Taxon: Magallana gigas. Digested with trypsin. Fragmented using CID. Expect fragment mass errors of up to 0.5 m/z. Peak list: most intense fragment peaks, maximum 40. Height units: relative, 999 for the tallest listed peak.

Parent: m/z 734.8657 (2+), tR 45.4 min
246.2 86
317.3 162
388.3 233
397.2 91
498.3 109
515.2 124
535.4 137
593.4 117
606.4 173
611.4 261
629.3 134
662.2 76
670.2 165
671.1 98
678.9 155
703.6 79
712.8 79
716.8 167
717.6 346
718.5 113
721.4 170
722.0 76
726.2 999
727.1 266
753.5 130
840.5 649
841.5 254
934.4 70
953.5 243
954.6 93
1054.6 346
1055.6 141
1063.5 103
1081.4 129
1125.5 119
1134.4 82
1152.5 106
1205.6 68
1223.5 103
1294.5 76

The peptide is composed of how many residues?
It has 16 residues.

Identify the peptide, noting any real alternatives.
AGAGSATLSM(ox)AFAAAR, probability 0.99

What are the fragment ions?
y2 246.2, y3 317.3, y4 388.3, y5 535.4, y6 606.4, y7 753.5, y8 840.5, y9 953.5, y10 1054.6, y11 1125.5, b8 629.3, b11 934.4, b13 1152.5, b15 1294.5, b6-H2O 397.2, b7-H2O 498.3, b8-H2O 611.4, b12-H2O 1063.5, b14-H2O 1205.6, p-H2O++ 726.2, y8 isotope 841.5, y9 isotope 954.6, y10 isotope 1055.6

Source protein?
Malate dehydrogenase, mitochondrial (A0A8W8K8K1), residues 246 to 261; the same sequence is also encoded elsewhere (other genes: 6).

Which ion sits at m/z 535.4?
You are looking at y5 at m/z 535.4, which corresponds to the last 5 residues (FAAAR), charge 1+.

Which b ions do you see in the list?
b8, b11, b13 and b15.